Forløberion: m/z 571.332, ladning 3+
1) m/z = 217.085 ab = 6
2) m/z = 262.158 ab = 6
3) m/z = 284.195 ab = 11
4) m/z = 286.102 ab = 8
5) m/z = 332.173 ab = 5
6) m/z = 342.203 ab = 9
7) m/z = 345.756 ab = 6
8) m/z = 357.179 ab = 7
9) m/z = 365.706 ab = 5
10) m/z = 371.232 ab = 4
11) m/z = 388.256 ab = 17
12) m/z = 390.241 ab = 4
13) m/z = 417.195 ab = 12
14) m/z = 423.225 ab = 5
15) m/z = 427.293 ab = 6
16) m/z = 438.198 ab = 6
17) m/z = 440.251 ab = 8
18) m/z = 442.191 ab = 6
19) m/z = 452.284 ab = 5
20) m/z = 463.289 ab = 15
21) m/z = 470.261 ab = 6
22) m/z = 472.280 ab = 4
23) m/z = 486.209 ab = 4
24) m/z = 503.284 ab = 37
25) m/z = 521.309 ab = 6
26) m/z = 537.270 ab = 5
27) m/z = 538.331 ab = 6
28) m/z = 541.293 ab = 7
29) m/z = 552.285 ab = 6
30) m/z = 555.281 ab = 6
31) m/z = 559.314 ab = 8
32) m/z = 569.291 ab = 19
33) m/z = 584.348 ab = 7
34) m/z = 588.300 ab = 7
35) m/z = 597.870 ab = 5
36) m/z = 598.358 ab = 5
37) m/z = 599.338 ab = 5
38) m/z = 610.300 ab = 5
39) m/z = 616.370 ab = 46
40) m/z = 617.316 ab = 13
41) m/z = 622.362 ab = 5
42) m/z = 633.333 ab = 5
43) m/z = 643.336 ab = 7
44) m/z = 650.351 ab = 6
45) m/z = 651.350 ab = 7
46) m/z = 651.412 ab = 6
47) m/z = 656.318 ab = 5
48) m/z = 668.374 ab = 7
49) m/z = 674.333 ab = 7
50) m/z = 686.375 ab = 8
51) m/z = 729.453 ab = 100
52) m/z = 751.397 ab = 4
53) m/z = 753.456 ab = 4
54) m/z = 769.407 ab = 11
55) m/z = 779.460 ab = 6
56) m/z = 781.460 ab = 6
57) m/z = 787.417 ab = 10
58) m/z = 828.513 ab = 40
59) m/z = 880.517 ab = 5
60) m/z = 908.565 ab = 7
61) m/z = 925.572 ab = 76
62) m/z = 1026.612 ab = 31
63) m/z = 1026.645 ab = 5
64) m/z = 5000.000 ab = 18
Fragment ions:
ion	m/z
b3	284.195
int LLD	342.203
int DLQ	357.179
b4	371.232
y3	388.256
y8²⁺	463.289
int LDLQ	470.261
y4	503.284
b6-H2O	569.291
y5-H2O	598.358
y5-NH3	599.338
y5	616.370
int PVLLDL	651.412
b7-H2O	668.374
b7	686.375
y6	729.453
b8-H2O	769.407
b8	787.417
y7	828.513
y8	925.572
y9	1026.612
Proposed sequence: GLLSESVTPVLLDLQK, 0.65; else GLLSESVTPVLLDIQK, 0.35
I/L variants: identical fragment masses.
Precursor neutral mass: 1710.974 Da

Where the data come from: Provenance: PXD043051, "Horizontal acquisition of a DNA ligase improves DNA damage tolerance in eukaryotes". Sample organism: Adineta vaga. Recorded for this sample: material: whole animal soluble protein extract. Protein cleavage by trypsin. Acquisition was done on timsTOF Pro.